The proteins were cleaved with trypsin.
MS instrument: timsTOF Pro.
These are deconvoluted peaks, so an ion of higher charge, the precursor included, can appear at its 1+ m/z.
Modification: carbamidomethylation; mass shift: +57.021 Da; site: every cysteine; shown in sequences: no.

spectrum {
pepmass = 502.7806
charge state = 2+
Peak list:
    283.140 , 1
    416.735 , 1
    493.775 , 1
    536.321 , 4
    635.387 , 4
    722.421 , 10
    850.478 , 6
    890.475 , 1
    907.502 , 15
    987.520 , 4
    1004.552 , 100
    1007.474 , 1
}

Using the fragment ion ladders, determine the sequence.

Precursor m/z 502.7806, charge 2+, neutral mass 1003.547 Da.

y series, C-terminal residue first, counted from water plus a proton (19.018):
y(n) 536.321: +517.303 = an unassigned stretch
y(n) 635.387: +99.066 = V
y(n) 722.421: +87.034 = S
y(n) 850.478: +128.057 = Q
y(n) 907.502: +57.024 = G
What is left from the last y ion to MH+: 97.05 = P

Combined: PGQSV[gap 517.303]. These steps give only the mass of each gap.

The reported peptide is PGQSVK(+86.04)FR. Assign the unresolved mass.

- K(+86.04)FR: calculated 517.301, observed 517.303
The peptide's calculated mass is 1003.545 Da.

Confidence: probable
Ions assigned: 283.140 b3, 416.735 y6-H2O++, 493.775 p-H2O++, 536.321 y3, 635.387 y4, 722.421 y5, 850.478 y6, 890.475 y7-NH3, 907.502 y7, 1004.552 p